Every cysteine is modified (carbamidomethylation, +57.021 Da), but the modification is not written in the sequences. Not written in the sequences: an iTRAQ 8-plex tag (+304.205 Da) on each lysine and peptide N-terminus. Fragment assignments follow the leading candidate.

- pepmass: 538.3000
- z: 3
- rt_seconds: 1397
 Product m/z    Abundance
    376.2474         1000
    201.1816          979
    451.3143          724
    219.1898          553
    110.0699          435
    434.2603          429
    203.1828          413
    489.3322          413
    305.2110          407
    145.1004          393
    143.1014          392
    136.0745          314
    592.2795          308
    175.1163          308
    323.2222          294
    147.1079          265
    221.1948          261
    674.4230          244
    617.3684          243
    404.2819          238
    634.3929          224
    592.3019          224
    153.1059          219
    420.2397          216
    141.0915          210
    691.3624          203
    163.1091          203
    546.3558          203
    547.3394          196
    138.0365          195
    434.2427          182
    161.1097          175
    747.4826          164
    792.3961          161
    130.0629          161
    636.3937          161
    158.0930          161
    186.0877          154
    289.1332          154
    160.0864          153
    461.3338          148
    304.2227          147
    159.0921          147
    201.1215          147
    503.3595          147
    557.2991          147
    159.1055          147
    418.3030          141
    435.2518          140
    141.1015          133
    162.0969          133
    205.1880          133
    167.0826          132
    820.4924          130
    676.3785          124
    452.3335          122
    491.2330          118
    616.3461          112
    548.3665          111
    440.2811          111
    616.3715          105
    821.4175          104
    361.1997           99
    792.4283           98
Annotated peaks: 175.12 (y1 +R), 491.23 (y4 +ANM), 592.28 (y5 +T), 691.36 (y6 +V), 792.40 (y7 +T), 376.25 (b1 +A), 489.33 (b2 +I), 546.36 (b3 +G), 674.42 (b4 +Q), 158.09 (y1-NH3), 289.13 (y2-NH3), 461.33 (a2), 305.21 (intact tag)
Interpretation: AIGQFTVTANMR
P(correct): 0.99
Alternatives: none in contention
Modifications: only the fixed ones | Calculated monoisotopic mass: 1611.8710 Da | Error: +4.5 ppm | Intensity explained: 25% | Backbone bonds with an ion: 9 of 11 | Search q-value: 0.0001 | Observed mass: 1611.878 Da

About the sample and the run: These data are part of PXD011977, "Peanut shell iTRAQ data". Origin (species): Arachis hypogaea. Conditions of this sample: run type: fraction series; material: shell; extract: high-pH reversed-phase peptide fraction; itraq channels: mixed treatment conditions. Proteolysis was carried out with trypsin. Instrument of acquisition: TripleTOF 5600.